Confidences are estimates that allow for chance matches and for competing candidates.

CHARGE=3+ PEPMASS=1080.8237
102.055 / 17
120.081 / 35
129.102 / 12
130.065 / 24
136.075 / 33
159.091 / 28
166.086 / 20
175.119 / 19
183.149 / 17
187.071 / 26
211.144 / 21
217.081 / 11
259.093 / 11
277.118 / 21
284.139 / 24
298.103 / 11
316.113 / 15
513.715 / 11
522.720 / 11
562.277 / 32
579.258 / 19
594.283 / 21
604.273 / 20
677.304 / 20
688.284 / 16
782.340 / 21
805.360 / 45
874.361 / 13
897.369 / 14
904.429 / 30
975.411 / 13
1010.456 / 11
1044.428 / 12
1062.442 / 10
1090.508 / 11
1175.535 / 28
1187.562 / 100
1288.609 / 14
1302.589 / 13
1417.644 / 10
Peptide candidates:
* RDAANC(cam)WTSLLESEYAADPWVQDQMQR: 99%
PTMs: carbamidomethylation on C6
Explained intensity: 69%
Protein's organism: Homo sapiens
Precursor neutral mass: 3239.449 Da
Labelled peaks:
mz,ion
175.119,y(1)
562.277,y(4)
677.304,y(5)
805.360,y(6)
904.429,y(7)
1090.508,y(8)
1187.562,y(9)
594.283,y(9)++
1302.589,y(10)
688.284,b(6)
874.361,b(7)
975.411,b(8)
1062.442,b(9)
1175.535,b(10)
1288.609,b(11)
1417.644,b(12)
1044.428,b(9)-H2O
522.720,b(9)-H2O++
579.258,b(10)-H2O++
187.071,int(DA)
217.081,int(ES)
284.139,int(PW)
102.055,imm(E)
136.075,imm(Y)
159.091,imm(W)

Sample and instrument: The sample is from Homo sapiens. SW480 cells treated with KP1537; cytoplasmic protein fraction isolated, digested and analysed by shotgun LC-MS/MS on a Q Exactive. The sample: strain: SW480; material: colon carcinoma cells; treatment: KP1537; extract: cytoplasmic fraction; method: shotgun LC-MS/MS, Q Exactive. The enzyme used for digestion was trypsin. The peptide ions were fragmented by HCD.